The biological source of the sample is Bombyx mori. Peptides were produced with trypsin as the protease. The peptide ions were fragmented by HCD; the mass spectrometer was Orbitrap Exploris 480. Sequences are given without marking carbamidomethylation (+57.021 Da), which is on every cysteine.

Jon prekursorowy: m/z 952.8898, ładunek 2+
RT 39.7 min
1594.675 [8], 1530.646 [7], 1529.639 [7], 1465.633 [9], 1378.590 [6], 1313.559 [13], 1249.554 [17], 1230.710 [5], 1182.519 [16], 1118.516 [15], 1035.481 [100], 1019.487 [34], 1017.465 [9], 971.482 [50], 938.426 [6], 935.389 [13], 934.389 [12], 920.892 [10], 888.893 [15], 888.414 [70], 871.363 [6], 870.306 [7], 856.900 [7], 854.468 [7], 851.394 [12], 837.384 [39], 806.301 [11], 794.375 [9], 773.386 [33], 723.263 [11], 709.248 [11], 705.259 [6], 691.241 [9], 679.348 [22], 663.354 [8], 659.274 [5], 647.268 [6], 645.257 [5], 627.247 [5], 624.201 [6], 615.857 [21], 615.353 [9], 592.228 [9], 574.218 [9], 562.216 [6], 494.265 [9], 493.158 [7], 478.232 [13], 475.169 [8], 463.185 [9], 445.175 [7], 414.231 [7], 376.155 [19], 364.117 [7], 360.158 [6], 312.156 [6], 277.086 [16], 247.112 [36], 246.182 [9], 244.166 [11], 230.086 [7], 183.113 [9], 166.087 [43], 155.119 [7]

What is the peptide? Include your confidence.
VM(+15.99)ESEMM(+31.99)PSGDGQTMVK
Certainty: high

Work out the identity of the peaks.
183.11: b2-CH4SO, 246.18: y2, 247.11: b2, 312.16: b3-CH4SO, 364.12: internal M(+15.99)ES, 376.16: b3, 445.18: b4-H2O, 463.19: b4, 493.16: internal M(+15.99)ESE, 574.22: b5-H2O, 592.23: b5, 659.27: b6-CH4SO, 663.35: y6, 705.26: b6-H2O, 723.26: b6, 920.89: precursor-CH4SO^2, 1019.49: y10, 1182.52: y11, 1313.56: y12, 1529.64: y14, 1530.65: y14 13C

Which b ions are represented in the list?
b2, b3, b4, b5 and b6.

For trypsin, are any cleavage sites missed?
None.